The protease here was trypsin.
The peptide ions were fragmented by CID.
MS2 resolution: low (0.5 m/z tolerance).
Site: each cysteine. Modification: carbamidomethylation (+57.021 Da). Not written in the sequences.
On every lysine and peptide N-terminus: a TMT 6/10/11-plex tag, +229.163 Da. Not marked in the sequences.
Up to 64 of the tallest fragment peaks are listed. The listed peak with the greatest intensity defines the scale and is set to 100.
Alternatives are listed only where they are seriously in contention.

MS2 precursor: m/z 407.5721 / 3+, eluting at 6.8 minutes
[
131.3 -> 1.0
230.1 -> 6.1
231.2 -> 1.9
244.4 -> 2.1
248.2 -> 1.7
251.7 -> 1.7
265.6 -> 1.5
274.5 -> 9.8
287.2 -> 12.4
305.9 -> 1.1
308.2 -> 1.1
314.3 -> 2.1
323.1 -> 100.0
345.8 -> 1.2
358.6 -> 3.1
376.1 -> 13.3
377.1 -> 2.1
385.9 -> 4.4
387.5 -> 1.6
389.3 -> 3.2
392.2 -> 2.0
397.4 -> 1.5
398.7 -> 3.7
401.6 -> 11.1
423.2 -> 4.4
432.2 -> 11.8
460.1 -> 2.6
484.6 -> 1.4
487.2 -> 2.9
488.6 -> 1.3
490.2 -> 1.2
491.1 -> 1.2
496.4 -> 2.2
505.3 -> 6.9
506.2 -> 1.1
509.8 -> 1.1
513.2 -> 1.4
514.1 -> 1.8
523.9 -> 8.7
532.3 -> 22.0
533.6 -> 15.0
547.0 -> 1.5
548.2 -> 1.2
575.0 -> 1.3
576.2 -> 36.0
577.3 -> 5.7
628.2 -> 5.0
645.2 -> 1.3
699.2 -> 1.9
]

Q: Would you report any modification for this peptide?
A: No modifications to list.

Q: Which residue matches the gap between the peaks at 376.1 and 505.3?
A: The step is 129.2; glutamate (E) has residue mass 129.0 and matches it.

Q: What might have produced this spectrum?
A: RGSDAEK
Probability: 99%

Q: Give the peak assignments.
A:
* 323.1 = b4++
* 358.6 = b5++
* 376.1 = y1+
* 377.1 = y1+ isotope
* 401.6 = parent-H2O+++
* 423.2 = b6++
* 487.2 = y2-H2O+
* 505.3 = y2+
* 506.2 = y2+ isotope
* 576.2 = y3+
* 577.3 = y3+ isotope
* 628.2 = b4-NH3+